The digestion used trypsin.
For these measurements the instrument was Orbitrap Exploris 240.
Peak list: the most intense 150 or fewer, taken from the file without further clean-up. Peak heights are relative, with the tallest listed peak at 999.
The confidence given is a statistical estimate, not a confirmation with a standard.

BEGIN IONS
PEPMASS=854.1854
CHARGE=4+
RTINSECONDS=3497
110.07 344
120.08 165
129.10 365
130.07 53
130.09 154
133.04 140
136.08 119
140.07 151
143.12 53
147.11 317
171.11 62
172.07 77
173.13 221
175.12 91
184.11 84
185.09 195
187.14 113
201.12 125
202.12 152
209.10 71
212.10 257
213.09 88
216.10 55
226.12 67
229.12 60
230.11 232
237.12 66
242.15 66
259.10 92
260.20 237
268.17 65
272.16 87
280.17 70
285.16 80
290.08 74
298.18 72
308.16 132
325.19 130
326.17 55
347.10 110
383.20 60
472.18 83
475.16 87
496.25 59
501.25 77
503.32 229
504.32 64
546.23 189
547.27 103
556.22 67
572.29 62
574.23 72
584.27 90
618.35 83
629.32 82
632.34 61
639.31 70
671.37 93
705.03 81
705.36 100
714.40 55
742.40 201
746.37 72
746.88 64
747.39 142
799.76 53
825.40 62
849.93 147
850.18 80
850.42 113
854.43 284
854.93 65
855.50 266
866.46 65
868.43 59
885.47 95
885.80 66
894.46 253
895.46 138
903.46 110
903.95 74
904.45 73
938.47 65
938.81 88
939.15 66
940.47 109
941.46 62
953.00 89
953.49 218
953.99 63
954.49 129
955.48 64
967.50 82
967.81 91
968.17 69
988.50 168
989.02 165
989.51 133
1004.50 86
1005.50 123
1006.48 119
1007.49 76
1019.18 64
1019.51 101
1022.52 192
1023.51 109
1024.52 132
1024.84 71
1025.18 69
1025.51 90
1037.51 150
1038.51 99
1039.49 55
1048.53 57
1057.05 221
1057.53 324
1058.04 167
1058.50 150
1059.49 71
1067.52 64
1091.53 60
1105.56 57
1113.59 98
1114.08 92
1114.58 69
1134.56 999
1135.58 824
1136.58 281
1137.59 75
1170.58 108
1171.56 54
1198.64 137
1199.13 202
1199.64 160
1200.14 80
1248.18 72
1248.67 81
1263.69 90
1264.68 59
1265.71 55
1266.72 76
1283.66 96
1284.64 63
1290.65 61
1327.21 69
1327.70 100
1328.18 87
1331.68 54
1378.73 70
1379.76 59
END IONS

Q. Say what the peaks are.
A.
- y1-H2O+, 129.10
- imm(H), 110.07
- y1+, 147.11
- b2-H2O+, 212.10
- y8+, 894.46
- y2+, 260.20
- b2+, 230.11
- y5+, 503.32
- internal TV-CO, 173.13
- y19++, 1057.05
- y22++ isotope, 1199.13
- y9+, 1022.52
- y18++, 988.50
- imm(F), 120.08
- y22++ 2nd isotope, 1199.64
- y1-NH3+, 130.09
- a2+, 202.12
- precursor-NH3++++, 849.93
- y7+, 747.39
- imm(C(cam)), 133.04
- y8+ isotope, 895.46
- y22++, 1198.64
- y29+++, 1024.52
- b3-H2O+, 325.19
- internal TV, 201.12
- y28+++, 1005.50
- y16++, 903.46
- y9+ isotope, 1023.51
- b12-H2O+, 1170.58
- y19+++ isotope, 705.36
- y25++ isotope, 1327.70
- y20++, 1113.59
- b13-H2O+, 1283.66
- internal GNS, 259.10
- b6-NH3+, 584.27
- y29+++ 3rd isotope, 1025.51
- y11+, 1263.69
- y17++, 953.00
- y26+++ isotope, 938.81
- b2-NH3+, 213.09
- internal TIG, 272.16
- y9-H2O+, 1004.50
- internal NNQD, 472.18
- y6+, 618.35
- y27+++, 967.50
- y19+++, 705.03
- y22++ 3rd isotope, 1200.14
- internal IGN, 285.16
- precursor-NH3++++ isotope, 850.18
- internal GN, 172.07
- y23++, 1248.18
- b15-H2O++, 746.37
- y29+++ isotope, 1024.84
- internal HA, 209.10
- y12+, 1378.73
- y29+++ 2nd isotope, 1025.18
- y25++, 1327.21
- y26+++ 2nd isotope, 939.15
- internal LQ, 242.15
- y26+++, 938.47
- b21-NH3++, 1067.52
- y5+ isotope, 504.32
- b15-NH3++, 746.88
- b13-NH3+, 1284.64
- internal IG, 171.11
- y11++, 632.34
- b4-NH3+, 383.20
- b5-H2O+, 496.25
- y19-NH3++, 1048.53
- b3-NH3+, 326.17
- b12-NH3+, 1171.56
- internal IG-CO, 143.12

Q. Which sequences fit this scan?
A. QTIGNSC[+57.0215]GTVGLIHAVANNQDKLQFEDGSVLK, 0.99
Probable second peptide in the scan: C[+57.0215]EGAGVPPPAFEWYK (2+), giving b2+ 290.08, b3+ 347.10, b5+ 475.16, y8+ 1037.51, y9+ 1134.56, y11+ 1290.65